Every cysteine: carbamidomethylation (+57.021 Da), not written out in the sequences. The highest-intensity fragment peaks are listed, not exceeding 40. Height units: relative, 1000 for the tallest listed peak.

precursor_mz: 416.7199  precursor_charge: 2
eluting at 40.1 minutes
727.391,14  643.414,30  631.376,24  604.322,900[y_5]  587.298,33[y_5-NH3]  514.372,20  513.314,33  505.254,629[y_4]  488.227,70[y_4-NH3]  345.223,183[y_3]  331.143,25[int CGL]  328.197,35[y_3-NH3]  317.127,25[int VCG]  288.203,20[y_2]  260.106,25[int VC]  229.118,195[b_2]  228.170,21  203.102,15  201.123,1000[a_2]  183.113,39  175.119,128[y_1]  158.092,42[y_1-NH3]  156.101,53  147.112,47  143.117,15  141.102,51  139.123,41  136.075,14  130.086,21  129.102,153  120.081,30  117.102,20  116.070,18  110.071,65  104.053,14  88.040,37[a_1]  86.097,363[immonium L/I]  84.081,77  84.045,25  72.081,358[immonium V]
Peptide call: DIVCGLR
Match confidence: very strong, 99%
Formula: C34H61N11O11S; Theoretical neutral mass: 831.4273 Da; Precursor mass error: -2.4 ppm; Share of listed intensity explained: 83%; Source protein: Rho GDP-dissociation inhibitor-related (G4VK76); Residues: 116-122; Protein's organism: Schistosoma mansoni; Neutral mass: 831.425 Da

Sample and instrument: This sample is of Schistosoma mansoni origin. Experimental condition: material: esophageal fragment of adult worm; time: adult, 45 days after mouse infection. Digestion of the proteins employed trypsin. MS/MS acquired on Q Exactive HF.